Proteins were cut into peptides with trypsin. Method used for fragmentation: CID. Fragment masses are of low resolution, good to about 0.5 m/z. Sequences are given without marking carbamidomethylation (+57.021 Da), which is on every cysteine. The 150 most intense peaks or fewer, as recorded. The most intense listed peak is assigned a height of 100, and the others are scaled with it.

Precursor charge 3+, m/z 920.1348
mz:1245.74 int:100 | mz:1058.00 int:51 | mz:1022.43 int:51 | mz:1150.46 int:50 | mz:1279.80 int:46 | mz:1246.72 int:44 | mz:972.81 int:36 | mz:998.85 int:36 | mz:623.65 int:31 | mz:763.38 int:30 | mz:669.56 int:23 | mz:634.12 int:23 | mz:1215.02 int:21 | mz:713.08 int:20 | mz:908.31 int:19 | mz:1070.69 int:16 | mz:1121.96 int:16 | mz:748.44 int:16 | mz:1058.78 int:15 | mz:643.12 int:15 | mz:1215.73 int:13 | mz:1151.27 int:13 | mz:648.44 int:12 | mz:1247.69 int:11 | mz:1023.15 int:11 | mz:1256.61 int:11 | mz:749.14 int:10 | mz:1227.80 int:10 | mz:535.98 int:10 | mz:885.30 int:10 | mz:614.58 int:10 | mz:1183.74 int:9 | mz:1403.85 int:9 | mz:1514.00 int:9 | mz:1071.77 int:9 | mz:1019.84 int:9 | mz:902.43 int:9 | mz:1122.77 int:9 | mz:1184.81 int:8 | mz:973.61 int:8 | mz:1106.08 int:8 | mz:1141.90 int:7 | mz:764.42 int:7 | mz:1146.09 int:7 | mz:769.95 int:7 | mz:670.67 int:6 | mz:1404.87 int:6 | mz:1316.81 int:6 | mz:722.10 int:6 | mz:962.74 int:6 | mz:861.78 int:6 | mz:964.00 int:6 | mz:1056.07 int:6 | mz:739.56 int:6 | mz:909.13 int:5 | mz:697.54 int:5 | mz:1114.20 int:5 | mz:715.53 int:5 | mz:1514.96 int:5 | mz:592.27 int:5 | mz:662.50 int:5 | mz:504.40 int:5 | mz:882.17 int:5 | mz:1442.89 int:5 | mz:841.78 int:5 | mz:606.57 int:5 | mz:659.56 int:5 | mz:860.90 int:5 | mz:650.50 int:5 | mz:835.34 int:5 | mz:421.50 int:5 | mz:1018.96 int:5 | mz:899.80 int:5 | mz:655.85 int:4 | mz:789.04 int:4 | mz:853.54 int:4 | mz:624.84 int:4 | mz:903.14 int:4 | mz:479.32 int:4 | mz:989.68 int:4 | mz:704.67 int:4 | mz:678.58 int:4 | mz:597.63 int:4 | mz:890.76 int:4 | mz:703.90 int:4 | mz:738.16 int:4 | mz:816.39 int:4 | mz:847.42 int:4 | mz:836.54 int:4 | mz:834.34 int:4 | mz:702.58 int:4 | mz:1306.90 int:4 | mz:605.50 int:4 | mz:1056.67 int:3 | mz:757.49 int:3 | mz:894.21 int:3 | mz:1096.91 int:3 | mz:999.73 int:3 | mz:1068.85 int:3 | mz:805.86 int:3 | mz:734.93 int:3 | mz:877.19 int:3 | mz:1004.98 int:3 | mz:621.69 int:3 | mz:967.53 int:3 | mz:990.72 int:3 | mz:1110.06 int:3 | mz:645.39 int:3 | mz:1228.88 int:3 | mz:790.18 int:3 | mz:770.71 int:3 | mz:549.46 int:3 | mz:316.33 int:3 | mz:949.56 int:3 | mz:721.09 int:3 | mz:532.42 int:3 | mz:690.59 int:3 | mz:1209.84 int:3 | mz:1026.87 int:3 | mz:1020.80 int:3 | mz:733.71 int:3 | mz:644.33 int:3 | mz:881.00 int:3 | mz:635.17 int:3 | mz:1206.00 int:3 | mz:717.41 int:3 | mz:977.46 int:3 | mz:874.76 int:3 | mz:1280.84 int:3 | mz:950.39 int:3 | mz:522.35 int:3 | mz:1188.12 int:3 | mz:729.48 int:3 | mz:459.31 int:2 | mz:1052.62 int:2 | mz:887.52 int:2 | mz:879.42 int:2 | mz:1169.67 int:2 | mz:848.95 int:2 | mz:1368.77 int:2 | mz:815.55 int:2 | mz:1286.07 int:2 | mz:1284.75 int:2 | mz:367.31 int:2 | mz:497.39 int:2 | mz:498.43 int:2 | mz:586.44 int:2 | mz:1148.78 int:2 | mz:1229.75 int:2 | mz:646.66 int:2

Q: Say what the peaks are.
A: 645.39 y5, 962.74 y8 +TSE, 1019.84 y9 +G, 1148.78 y10 +E, 1245.74 y11 +P, 623.65 y11^2, 1316.81 y12 +A, 1403.85 y13 +S, 998.85 y19^2, 549.46 b5, 648.44 b6 +V, 763.38 b7 +D, 1070.69 b10 +PPI, 535.98 b10^2, 1183.74 b11 +L, 643.12 b12^2 +T, 1442.89 b14 +AS, 1514.00 b15 +A, 1058.00 b21^2, 1256.61 b24^2 +LFH, 1227.80 y11-H2O, 669.56 b13-H2O^2, 713.08 b14-H2O^2, 748.44 b15-H2O^2, 634.12 y18^3 or b12-H2O^2, 764.42 b7 M+1, 1020.80 y9 M+1, 1071.77 b10 M+1, 1184.81 b11 M+1, 1228.88 y11-H2O M+1, 1246.72 y11 M+1, 1404.87 y13 M+1, 1514.96 b15 M+1

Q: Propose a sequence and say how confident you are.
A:
1. DGFTKVDPPILTASAPEGTSELFHTK 99%